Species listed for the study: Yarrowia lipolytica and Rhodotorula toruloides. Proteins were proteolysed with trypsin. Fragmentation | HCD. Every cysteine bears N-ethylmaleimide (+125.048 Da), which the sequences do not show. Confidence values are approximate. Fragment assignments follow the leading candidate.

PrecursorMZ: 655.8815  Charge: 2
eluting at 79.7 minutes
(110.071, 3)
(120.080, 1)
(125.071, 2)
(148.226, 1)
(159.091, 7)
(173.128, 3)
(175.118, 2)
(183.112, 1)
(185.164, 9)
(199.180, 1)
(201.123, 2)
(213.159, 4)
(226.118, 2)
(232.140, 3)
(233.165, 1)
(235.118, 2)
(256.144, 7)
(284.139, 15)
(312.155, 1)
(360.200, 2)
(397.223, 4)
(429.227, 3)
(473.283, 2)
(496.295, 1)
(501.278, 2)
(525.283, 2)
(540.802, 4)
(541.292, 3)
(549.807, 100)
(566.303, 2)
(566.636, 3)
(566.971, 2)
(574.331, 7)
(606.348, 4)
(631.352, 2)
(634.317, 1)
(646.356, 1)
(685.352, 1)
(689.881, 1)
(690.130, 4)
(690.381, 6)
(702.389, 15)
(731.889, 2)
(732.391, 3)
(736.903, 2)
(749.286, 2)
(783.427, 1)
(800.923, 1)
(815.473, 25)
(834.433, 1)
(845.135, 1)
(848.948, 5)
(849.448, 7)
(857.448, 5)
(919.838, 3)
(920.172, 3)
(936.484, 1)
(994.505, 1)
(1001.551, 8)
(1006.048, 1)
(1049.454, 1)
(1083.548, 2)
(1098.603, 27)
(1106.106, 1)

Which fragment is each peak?
mz,ion
549.81,y(9)^2
1098.60,y(9)
815.47,y(7)
284.14,PW internal
702.39,y(6)
185.16,a(2)
1001.55,y(8)
256.14,PW-28 internal
159.09,imm(W)
574.33,y(5)
397.22,LPW internal
606.35,y(10)^2
540.80,y(9)-18^2
213.16,b(2)
232.14,y(2)
541.29,y(9)-17^2
360.20,y(3)
473.28,y(4)
525.28,PWLQ internal
501.28,y(8)^2
175.12,y(1)
496.30,b(4)

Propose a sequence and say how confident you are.
* VLPWLQTLQGR (99%)

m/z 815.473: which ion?
The signal at m/z 815.473 corresponds to y(7), namely the last 7 residues (LQTLQGR), charge 1+.

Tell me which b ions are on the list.
b2 and b4.

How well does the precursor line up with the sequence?
The calculated value is m/z 655.8826, and the resulting error is -1.7 ppm.